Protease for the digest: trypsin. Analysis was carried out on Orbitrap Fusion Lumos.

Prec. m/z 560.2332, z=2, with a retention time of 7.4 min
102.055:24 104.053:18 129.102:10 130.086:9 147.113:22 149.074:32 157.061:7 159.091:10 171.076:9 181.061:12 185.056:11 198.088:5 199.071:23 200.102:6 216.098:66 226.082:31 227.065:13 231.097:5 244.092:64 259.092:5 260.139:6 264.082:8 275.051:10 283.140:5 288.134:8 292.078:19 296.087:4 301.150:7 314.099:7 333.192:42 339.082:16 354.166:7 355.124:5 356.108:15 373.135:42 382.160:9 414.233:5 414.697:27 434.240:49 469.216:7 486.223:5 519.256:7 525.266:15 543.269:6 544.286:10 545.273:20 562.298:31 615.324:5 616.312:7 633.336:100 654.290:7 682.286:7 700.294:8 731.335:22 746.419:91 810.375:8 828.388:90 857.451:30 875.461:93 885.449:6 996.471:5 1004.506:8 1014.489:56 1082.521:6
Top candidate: MC[Carbamidomethyl]PPDEGWK (prob. 99%)
Modified residues: carbamidomethylation on C2
Formula: C48H70N12O15S2
Theoretical neutral mass: 1118.4525 Da
Precursor mass error: -0.6 ppm
Matched intensity: 24%
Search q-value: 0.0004
Precursor neutral mass: 1118.452 Da
Peak identities:
102.055 24 imm E
104.053 18 imm M
129.102 10 y1-18
130.086 9 y1-17
147.113 22 y1
149.074 32 n/a
157.061 7 n/a
159.091 10 imm W
171.076 9 n/a
181.061 12 n/a
185.056 11 n/a
198.088 5 n/a
199.071 23 n/a
200.102 6 n/a
216.098 66 n/a
226.082 31 n/a
227.065 13 n/a
231.097 5 n/a
244.092 64 n/a
259.092 5 n/a
260.139 6 n/a
264.082 8 a2
275.051 10 n/a
283.140 5 n/a
288.134 8 n/a
292.078 19 b2
296.087 4 n/a
301.150 7 n/a
314.099 7 n/a
333.192 42 y2
339.082 16 n/a
354.166 7 n/a
355.124 5 n/a
356.108 15 n/a
373.135 42 n/a
382.160 9 n/a
414.233 5 n/a
414.697 27 y7^2
434.240 49 n/a
469.216 7 n/a
486.223 5 n/a
519.256 7 y4
525.266 15 n/a
543.269 6 n/a
544.286 10 n/a
545.273 20 n/a
562.298 31 n/a
615.324 5 n/a
616.312 7 n/a
633.336 100 n/a
654.290 7 n/a
682.286 7 internal PPDEGW
700.294 8 n/a
731.335 22 y6
746.419 91 n/a
810.375 8 y7-18
828.388 90 y7
857.451 30 n/a
875.461 93 n/a
885.449 6 n/a
996.471 5 n/a
1004.506 8 n/a
1014.489 56 n/a
1082.521 6 n/a